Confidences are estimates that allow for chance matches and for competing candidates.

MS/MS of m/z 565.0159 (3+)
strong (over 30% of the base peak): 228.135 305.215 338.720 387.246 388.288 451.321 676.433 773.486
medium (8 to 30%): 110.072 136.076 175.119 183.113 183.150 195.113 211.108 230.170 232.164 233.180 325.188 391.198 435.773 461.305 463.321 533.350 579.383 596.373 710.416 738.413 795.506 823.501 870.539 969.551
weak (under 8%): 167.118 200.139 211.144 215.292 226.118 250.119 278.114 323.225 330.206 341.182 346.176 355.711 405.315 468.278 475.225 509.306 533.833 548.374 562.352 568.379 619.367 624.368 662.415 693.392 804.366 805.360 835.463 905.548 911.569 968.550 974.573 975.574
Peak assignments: 451.321 y1; 579.383 y2; 676.433 y3; 338.720 y3++; 773.486 y4; 387.246 y4++; 870.539 y5; 435.773 y5++; 228.135 b2; 391.198 b3; 823.501 b4; 509.306 b6++; 562.352 y2-NH3; 330.206 y3-NH3++; 211.108 b2-NH3; 200.139 a2; 795.506 a4; 167.118 int. PP-CO; 195.113 int. PP; 226.118 int. PQ; 250.119 int. NY-CO; 278.114 int. NY; 568.379 int. YK[TMTpro]-CO; 596.373 int. YK[TMTpro]; 710.416 int. NYK[TMTpro]; 136.076 imm. Y; 305.215 whole tag
Possible peptides:
1) LNYK[TMTpro]PPPQK[TMTpro] [0.99]
Monoisotopic mass: 1692.0220 Da
Intensity explained: 64%
Backbone bonds with an ion: 7 of 8
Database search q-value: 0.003
Protein match: Rho GDP-dissociation inhibitor 2 (ARHGDIB, P52566)
Position in protein: 22-30
Taxon: Homo sapiens

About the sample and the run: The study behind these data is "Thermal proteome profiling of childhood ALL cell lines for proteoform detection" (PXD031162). This sample is of Homo sapiens origin. Recorded for this sample: material: cells; health: childhood B cell precursor acute lymphoblastic leukemia; extract: soluble protein after heat treatment; fraction: 56. The digesting enzyme was trypsin. Tandem mass spectra were obtained on Q Exactive HF by means of HCD fragmentation.